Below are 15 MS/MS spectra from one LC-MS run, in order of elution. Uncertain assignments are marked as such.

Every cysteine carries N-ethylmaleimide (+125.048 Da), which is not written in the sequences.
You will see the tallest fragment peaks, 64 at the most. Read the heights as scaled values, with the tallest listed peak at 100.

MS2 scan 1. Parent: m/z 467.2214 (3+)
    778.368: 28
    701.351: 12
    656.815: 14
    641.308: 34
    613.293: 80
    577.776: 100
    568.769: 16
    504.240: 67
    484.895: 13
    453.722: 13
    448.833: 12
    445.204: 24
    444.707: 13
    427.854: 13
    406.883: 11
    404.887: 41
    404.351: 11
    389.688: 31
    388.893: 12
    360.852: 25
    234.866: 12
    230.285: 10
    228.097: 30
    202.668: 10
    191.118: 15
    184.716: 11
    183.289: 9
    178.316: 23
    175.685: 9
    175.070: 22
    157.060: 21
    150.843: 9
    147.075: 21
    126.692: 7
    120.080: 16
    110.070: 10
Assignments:
y6+	641.308
y7+ +H	778.368
y7++	389.688
y8++ +Q	453.722
y9++ +T	504.240
y10++ +F	577.776
y11++ +A	613.293
y12++ +S	656.815
b2+ +SS	175.070
y8-H2O++	444.707
y8-NH3++	445.204
y10-H2O++	568.769
b2-H2O+	157.060
b3-H2O+	228.097
a2+	147.075
Imm-H	110.070
Imm-F	120.080
Likeliest peptide: SSAFTQHSQGHGR 95%
Error: +2.5 ppm; Bonds covered: 7 of 12

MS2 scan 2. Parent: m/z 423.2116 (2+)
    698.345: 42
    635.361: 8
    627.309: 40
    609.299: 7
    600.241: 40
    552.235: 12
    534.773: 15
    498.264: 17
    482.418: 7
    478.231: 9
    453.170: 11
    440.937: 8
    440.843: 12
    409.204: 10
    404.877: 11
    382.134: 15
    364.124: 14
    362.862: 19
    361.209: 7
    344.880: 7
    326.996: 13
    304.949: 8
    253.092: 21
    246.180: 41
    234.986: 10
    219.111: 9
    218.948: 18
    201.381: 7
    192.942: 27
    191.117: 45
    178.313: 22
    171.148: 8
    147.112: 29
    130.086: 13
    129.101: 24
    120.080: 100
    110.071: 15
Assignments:
y1+ +K	147.112
y2+ +V	246.180
y3+ +D	361.209
y4+ +H	498.264
y5+ +E	627.309
y6+ +A	698.345
b2+ +FA	219.111
b5+ +EHD	600.241
y1-H2O+	129.101
y1-NH3+	130.086
y5-H2O+	609.299
a2+	191.117
int HD	253.092
int EHD-H2O	364.124
int EHD	382.134
int AEHD	453.170
Imm-H	110.071
Imm-F	120.080
Likeliest peptide: FAEHDVK 98%
Error: +0.9 ppm; Bonds covered: 6 of 6

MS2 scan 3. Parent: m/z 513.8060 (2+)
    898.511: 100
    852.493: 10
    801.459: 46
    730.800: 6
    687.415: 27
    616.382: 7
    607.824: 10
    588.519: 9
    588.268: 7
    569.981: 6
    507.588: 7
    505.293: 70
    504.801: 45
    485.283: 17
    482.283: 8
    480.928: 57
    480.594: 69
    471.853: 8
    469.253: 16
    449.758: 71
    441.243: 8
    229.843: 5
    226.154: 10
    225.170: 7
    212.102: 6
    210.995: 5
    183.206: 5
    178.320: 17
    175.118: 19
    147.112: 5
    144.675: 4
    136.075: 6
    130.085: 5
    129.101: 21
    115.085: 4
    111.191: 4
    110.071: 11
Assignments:
y1+ +R	175.118
y5+	616.382
y6+ +A	687.415
y7+ +N	801.459
y8+ +P	898.511
y8++	449.758
b2+ +KP	226.154
b8+	852.493
y8-NH3++	441.243
prec-H2O++	504.801
prec-NH3++	505.293
int PN	212.102
Likeliest peptide: KPNAQTVLR 85%
Error: -0.7 ppm; Bonds covered: 5 of 8

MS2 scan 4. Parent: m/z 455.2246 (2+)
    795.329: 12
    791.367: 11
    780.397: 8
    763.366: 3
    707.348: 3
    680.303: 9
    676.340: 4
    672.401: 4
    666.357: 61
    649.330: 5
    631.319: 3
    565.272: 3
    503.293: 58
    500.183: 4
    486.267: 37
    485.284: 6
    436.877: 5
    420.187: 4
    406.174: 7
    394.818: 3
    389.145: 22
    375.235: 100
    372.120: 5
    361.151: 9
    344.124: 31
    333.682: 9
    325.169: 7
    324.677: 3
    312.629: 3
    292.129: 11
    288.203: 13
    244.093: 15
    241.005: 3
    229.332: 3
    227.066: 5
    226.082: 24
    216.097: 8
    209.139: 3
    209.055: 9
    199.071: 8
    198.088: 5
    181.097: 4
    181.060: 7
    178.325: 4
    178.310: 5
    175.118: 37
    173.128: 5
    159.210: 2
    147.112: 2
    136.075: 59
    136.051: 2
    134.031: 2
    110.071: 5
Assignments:
y1+ +R	175.118
y2+ +I	288.203
y3+ +S	375.235
y4+ +Q	503.293
y5+ +Y	666.357
y5++	333.682
y6+ +N	780.397
b2+ +EN	244.093
y4-H2O+	485.284
y4-NH3+	486.267
y5-NH3+	649.330
y5-H2O++	324.677
y5-NH3++	325.169
y6-NH3+	763.366
b2-H2O+	226.082
b2-NH3+	227.066
b3-H2O+	389.145
a2+	216.097
int YQ	292.129
int NYQ	406.174
Imm-Y	136.075
Likeliest peptide: ENYQSIR 95%
Error: -0.6 ppm; Bonds covered: 6 of 6

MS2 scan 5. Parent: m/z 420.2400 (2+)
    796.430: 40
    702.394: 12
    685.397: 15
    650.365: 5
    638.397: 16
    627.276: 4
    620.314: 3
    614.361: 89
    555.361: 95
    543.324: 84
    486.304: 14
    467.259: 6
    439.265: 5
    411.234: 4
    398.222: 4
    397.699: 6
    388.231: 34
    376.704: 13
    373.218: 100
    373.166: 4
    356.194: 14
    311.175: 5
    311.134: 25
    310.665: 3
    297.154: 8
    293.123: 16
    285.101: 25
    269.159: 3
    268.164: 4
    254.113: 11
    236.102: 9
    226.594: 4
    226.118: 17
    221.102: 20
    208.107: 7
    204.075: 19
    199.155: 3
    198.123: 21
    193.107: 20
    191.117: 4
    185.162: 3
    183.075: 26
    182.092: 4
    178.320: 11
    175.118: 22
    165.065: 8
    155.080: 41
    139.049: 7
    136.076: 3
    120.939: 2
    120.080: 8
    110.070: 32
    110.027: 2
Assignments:
y1+ +R	175.118
y5+	543.324
y6+ +A	614.361
y7+ +A	685.397
b2+ +GP	155.080
b3+ +A	226.118
b4+ +A	297.154
b3-H2O+	208.107
a3+	198.123
a4+	269.159
prec-H2O++	411.234
int AVP	268.164
Likeliest peptide: GPAAVPATR 45%; else GPAAVAPTR 10%
The peaks leave doubt about the order of one residue pair.

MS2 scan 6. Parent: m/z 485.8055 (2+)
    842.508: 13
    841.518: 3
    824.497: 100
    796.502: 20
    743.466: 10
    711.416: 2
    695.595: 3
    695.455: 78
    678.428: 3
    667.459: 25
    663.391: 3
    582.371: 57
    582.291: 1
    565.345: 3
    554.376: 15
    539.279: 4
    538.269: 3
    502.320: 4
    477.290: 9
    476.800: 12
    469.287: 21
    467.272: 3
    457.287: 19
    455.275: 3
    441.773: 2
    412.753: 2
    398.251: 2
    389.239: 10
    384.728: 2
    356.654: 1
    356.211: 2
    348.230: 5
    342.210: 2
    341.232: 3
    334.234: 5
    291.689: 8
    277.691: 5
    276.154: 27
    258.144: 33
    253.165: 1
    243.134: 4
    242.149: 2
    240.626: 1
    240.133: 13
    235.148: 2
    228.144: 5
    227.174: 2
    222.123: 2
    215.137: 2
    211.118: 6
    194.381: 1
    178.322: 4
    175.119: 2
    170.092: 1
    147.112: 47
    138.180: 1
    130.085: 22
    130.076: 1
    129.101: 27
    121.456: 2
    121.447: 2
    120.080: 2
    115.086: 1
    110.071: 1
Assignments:
y1+ +K	147.112
y2+ +E	276.154
y3+ +L	389.239
y4+ +L	502.320
y6+ +LQ	743.466
b2+ +AR	228.144
b3+ +L	341.232
b4+ +Q	469.287
b4++	235.148
b5+ +L	582.371
b5++	291.689
b6+ +L	695.455
b6++	348.230
b7+ +E	824.497
b7++	412.753
y1-H2O+	129.101
y1-NH3+	130.085
y2-H2O+	258.144
y7-NH3++	441.773
b2-NH3+	211.118
b5-NH3+	565.345
b6-NH3+	678.428
a5+	554.376
a6+	667.459
a7+	796.502
prec-H2O++	476.800
prec-NH3++	477.290
int LE-CO	215.137
int LL	227.174
int LQ	242.149
int LE	243.134
int RLQ	398.251
Likeliest peptide: ARLQLLEK 90%
Error: -0.7 ppm; Bonds covered: 6 of 7

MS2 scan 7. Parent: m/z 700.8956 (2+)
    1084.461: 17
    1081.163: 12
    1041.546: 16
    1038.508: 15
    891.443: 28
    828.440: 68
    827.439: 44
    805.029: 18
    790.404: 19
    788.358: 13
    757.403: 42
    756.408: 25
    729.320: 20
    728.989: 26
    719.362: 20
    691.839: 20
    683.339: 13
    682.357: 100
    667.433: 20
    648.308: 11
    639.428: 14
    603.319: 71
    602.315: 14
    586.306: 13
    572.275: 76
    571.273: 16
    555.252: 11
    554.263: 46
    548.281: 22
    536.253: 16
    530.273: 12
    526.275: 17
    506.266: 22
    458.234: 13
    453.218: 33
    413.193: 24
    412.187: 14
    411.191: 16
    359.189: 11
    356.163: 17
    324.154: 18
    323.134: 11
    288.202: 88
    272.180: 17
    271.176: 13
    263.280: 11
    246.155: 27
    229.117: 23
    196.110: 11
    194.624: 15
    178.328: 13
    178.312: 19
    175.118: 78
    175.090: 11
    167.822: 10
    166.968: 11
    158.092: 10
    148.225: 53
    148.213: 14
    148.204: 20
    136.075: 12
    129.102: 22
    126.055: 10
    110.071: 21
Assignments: -
Likeliest peptide: not identified

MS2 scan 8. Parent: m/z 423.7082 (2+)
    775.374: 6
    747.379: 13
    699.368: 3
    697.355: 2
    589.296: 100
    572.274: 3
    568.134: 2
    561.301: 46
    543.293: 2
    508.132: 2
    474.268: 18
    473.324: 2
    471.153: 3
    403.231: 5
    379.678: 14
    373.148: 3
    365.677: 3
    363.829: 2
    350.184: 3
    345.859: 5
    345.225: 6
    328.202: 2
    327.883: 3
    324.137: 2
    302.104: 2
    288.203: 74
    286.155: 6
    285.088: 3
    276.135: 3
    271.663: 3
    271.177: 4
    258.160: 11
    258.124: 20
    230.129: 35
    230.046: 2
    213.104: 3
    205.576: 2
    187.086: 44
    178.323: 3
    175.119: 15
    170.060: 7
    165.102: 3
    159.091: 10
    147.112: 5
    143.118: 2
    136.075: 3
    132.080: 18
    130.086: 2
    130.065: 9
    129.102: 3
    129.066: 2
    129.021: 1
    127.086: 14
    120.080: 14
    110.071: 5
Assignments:
y1+ +R	175.119
y2+ +L	288.203
y3+ +D	403.231
y4+ +A	474.268
y5+ +D	589.296
y6+ +W	775.374
b2+ +AW	258.124
b3+ +D	373.148
y2-NH3+	271.177
y5-NH3+	572.274
y6-NH3++	379.678
a2+	230.129
Imm-W	159.091
Likeliest peptide: AWDADLR 60%; else AWDADIR 35%
The I/L forms fit the peaks equally well.

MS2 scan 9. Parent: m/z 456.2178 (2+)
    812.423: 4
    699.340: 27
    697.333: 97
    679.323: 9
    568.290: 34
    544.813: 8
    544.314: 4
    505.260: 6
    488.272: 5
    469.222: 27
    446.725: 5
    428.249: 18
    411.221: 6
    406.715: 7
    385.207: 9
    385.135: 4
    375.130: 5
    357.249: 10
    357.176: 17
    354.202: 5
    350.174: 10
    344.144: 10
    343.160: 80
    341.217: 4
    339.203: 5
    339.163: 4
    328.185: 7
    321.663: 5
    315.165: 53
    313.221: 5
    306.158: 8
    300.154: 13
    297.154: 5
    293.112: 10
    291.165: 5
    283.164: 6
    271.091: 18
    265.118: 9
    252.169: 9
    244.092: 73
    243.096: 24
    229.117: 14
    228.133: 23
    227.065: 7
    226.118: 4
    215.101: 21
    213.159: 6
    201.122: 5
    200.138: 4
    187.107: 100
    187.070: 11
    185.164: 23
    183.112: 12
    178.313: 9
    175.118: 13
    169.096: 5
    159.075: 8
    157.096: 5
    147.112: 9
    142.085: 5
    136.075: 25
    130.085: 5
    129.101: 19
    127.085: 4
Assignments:
y1+ +R	175.118
y2+ +M	306.158
y3+ +Y	469.222
y4+ +V	568.290
y5+ +E	697.333
b2+ +DV	215.101
b3+ +E	344.144
y5-H2O+	679.323
a2+	187.107
int VEV	328.185
Imm-Y	136.075
Likeliest peptide: DVEVYMR 75%

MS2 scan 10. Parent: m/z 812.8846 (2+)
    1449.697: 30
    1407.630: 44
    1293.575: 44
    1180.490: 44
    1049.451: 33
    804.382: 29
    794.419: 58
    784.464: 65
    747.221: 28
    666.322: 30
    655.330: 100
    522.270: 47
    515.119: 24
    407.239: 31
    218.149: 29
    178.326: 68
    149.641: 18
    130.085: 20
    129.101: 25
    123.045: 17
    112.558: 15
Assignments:
y2+ +AK	218.149
y11++	655.330
b9+	1049.451
b10+ +M	1180.490
b11+ +L	1293.575
y1-H2O+	129.101
y1-NH3+	130.085
Likeliest peptide: AEDVREDYAMLNAK 90%
Error: -1.0 ppm; Bonds covered: 5 of 13

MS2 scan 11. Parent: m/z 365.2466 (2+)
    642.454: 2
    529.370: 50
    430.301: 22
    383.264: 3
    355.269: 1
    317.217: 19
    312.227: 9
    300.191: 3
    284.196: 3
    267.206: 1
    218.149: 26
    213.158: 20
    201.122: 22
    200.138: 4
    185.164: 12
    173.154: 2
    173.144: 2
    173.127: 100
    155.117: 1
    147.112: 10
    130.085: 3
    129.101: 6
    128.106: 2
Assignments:
y1+ +K	147.112
y2+ +A	218.149
y3+ +V	317.217
y4+ +L	430.301
y5+ +V	529.370
y6+ +L	642.454
b2+ +SL	201.122
b3+ +V	300.191
y1-H2O+	129.101
y1-NH3+	130.085
y2-H2O+	200.138
a2+	173.127
int LV-CO	185.164
int LV	213.158
int LVA	284.196
int VLV	312.227
int VLVA	383.264
Likeliest peptide: SLVLVAK 95%
Error: -1.3 ppm; Bonds covered: 6 of 6

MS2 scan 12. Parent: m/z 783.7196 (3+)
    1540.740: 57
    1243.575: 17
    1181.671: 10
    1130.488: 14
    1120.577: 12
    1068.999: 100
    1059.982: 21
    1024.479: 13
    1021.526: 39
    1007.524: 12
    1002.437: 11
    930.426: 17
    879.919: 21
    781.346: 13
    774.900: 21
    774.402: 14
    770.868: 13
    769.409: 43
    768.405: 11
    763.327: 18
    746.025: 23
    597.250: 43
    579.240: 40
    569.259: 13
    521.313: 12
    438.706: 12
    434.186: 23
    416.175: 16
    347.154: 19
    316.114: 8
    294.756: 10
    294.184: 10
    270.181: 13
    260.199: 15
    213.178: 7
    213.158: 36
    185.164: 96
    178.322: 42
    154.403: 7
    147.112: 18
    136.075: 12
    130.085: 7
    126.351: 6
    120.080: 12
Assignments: -
Likeliest peptide: unidentified

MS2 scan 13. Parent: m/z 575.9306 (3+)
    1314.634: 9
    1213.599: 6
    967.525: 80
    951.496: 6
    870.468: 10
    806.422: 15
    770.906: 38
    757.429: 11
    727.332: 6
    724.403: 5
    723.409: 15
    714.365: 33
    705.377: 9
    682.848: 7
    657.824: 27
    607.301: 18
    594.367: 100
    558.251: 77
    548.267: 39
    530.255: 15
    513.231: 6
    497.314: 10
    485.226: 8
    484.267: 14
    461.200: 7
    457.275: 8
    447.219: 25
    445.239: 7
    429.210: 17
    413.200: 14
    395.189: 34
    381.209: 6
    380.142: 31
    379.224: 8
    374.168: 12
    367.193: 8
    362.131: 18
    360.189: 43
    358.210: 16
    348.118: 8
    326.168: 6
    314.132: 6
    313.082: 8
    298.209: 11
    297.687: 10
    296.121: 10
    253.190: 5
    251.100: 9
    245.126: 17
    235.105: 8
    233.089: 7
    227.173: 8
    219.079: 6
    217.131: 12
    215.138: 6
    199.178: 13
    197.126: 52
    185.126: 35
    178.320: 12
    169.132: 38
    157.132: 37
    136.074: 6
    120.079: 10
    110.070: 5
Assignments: -
Likeliest peptide: not identified

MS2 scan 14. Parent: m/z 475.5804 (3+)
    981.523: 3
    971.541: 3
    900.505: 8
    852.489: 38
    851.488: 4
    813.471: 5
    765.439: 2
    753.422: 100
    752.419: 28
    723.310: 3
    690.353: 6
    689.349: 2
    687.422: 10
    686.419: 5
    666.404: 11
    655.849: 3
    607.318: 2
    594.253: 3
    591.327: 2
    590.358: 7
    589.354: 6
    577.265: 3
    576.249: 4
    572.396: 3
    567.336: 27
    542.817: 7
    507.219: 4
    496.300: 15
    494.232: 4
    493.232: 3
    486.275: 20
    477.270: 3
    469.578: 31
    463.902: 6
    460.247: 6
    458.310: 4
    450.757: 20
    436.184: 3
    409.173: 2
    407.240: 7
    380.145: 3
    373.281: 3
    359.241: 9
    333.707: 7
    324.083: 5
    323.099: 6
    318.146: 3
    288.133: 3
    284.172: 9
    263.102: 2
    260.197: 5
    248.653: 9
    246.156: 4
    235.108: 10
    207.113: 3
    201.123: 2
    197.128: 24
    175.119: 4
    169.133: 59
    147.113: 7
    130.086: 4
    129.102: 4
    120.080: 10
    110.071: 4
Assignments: -
Likeliest peptide: no peptide assigned

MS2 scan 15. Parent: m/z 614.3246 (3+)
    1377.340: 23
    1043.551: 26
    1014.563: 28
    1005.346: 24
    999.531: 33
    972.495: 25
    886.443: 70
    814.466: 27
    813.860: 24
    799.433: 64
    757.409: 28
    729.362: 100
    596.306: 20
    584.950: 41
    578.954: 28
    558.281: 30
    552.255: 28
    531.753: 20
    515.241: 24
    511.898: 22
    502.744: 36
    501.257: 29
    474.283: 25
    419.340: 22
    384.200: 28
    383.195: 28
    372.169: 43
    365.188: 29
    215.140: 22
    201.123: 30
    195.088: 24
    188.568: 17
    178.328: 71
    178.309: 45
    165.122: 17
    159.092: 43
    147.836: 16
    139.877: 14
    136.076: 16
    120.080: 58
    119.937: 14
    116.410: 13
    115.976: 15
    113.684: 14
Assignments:
y6+	729.362
y6++	365.188
b4+	474.283
b7+ +PAD	757.409
b8+ +E	886.443
b9+ +L	999.531
b2-NH3++	120.080
Likeliest peptide: RVAFPADELLPLSCGK 70%

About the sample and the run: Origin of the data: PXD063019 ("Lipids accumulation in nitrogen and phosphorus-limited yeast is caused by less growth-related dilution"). Organisms in this study: Yarrowia lipolytica and Rhodotorula toruloides. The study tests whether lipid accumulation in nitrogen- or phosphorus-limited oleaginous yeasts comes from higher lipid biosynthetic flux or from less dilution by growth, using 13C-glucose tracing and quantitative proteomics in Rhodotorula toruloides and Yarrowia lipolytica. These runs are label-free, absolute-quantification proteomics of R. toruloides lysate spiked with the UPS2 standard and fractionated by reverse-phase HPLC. The sample: strain: IFO0880; material: cells; method: label-free data-dependent acquisition, Orbitrap Fusion Lumos. The protease used was trypsin. Fragmentation method: HCD.